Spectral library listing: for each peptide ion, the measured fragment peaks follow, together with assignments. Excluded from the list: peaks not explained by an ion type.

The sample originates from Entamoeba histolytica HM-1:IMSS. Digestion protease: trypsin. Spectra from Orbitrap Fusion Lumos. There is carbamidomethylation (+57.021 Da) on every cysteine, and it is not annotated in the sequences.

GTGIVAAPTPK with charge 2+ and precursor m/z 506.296
129.102 15 y1-H2O
131.081 15 a2
141.066 11 b2-H2O
143.118 36 int GI-CO
147.113 12 y1
159.076 14 b2
171.113 13 int GI
198.087 37 b3-H2O
199.108 8 int PT
216.098 8 b3
226.155 8 y2-H2O
244.166 50 y2
301.187 31 a4
329.182 12 b4
424.256 20 y4-H2O
442.266 28 y4
513.303 29 y5
566.327 6 y6-H2O
584.340 65 y6
683.408 100 y7
853.513 21 y9
Reliability: confident, 99%